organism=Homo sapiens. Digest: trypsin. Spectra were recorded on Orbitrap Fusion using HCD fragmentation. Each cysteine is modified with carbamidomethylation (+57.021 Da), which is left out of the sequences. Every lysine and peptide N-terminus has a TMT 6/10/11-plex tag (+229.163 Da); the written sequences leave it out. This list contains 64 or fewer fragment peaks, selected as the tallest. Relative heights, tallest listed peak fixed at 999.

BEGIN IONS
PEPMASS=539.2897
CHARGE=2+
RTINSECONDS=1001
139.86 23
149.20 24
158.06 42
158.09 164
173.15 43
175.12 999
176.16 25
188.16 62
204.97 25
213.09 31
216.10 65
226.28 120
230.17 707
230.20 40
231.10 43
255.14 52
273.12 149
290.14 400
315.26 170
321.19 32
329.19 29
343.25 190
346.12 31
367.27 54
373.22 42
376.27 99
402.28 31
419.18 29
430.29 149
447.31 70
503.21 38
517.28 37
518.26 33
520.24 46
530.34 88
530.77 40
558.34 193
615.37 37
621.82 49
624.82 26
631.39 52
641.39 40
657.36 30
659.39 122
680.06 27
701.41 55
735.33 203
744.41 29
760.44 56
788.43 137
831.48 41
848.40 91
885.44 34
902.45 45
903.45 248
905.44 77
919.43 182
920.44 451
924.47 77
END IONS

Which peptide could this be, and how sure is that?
{"LSQTEDR": "secure, 99%"}

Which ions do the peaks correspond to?
175.12 [y1+]; 290.14 [y2+]; 419.18 [y3+]; 520.24 [y4+]; 735.33 [y6+]; 343.25 [b1+]; 430.29 [b2+]; 558.34 [b3+]; 659.39 [b4+]; 788.43 [b5+]; 903.45 [b6+]; 158.09 [y1-NH3+]; 273.12 [y2-NH3+]; 503.21 [y4-NH3+]; 641.39 [b4-H2O+]; 885.44 [b6-H2O+]; 315.26 [a1+]; 402.28 [a2+]; 530.34 [a3+]; 631.39 [a4+]; 760.44 [a5+]; 530.77 [precursor-NH3++]; 213.09 [int TE-H2O]; 216.10 [int SQ]; 231.10 [int TE]; 346.12 [int TED]; 230.17 [cleaved tag]

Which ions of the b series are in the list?
b1, b2, b3, b4, b5 and b6.

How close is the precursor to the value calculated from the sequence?
We calculate m/z 539.2905, so the error is -1.5 ppm.

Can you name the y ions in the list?
y1, y2, y3, y4 and y6.